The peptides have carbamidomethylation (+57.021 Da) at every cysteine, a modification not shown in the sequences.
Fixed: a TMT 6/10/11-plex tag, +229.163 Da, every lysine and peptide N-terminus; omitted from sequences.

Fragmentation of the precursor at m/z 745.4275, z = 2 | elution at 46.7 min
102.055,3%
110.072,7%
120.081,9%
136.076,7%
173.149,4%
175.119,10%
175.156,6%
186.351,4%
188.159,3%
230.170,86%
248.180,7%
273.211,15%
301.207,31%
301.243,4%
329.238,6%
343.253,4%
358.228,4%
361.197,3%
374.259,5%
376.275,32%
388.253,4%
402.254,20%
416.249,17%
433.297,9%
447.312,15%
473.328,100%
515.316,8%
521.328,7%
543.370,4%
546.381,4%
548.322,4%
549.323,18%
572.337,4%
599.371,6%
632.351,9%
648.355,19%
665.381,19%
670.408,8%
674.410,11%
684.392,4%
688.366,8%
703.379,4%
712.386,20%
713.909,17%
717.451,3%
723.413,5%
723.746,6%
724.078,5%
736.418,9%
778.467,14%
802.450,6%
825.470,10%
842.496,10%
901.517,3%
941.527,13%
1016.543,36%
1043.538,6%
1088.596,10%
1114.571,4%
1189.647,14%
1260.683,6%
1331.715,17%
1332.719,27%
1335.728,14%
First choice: ATFYIW[Dioxidation]AK - 0.90
Modified residues: dioxidation on W6
Monoisotopic mass: 1488.8382 Da
Precursor error: +1.5 ppm
Bonds covered: 7 of 7
Protein match: Aminotransferase (DQK91_06245, A0A6P1ZI72)
Location: 325-332
Organism: Oceanidesulfovibrio marinus
Precursor neutral mass: 1488.840 Da
Order taken from the database: none
Labelled peaks:
ion	m/z
imm F	120.081
imm Y	136.076
tag ion	230.170
a1	273.211
b1	301.207
a2	374.259
y1	376.275
b2	402.254
y2	447.312
a3	521.328
b3	549.323
y3-NH3	648.355
y3	665.381
a4	684.392
b4	712.386
precursor-H2O++	736.418
y4	778.467
b5	825.470
y5	941.527
b6	1043.538
y6	1088.596
b7	1114.571
y7	1189.647

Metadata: Taxonomy: Oceanidesulfovibrio marinus. Conditions of this sample: run type: fraction series; strain: CS1; material: cells. Digestion protease: trypsin. Instrument = Q Exactive Plus; fragmentation = HCD.